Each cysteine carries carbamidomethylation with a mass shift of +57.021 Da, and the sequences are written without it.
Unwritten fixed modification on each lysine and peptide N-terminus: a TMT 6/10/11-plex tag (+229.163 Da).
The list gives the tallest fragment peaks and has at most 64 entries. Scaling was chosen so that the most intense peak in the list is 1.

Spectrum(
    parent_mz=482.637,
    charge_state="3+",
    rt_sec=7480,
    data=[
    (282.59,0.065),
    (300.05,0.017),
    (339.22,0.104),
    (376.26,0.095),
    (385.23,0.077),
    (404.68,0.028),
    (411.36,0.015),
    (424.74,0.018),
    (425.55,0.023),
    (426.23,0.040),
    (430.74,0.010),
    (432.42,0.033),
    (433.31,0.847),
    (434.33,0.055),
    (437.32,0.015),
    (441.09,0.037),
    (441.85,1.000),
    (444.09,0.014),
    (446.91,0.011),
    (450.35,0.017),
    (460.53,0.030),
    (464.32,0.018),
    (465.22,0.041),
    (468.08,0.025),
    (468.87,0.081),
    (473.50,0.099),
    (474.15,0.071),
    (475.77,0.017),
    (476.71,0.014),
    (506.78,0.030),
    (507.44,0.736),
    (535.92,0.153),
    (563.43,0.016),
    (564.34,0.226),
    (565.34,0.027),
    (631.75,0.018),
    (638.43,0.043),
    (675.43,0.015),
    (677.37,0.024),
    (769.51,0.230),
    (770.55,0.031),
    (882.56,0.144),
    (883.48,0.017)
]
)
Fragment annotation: {"y3++": 282.59, "y4++": 339.22, "y1": 376.26, "b5++": 385.23, "y5++": 404.68, "y2": 433.31, "y2 isotope": 434.33, "b6++": 441.85, "b7++": 507.44, "b8++": 535.92, "y3": 564.34, "y3 isotope": 565.34, "b4": 638.43, "y4": 677.37, "b5": 769.51, "b5 isotope": 770.55, "b6": 882.56, "b6 isotope": 883.48}
Peptide matches:
1. VIPVMLMGK	0.99
Elemental formula: C61[13C]8H122N12[15N]2O14S2
Theoretical neutral mass: 1444.8915 Da
Share of listed intensity explained: 84%
Backbone bonds with an ion: 5 of 8
Protein: Adenosine 3'-phospho 5'-phosphosulfate transporter 1 (SLC35B2, Q8TB61)
Organism: Homo sapiens
Neutral mass: 1444.889 Da
Residues the ladder does not order: V1-V4

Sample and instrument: The specimen is from Homo sapiens. Recorded for this sample: fraction: 18. Protein digestion was performed with trypsin. Spectra from Orbitrap Fusion Lumos, fragmentation method CID. Fragment m/z values are accurate only to about 0.5.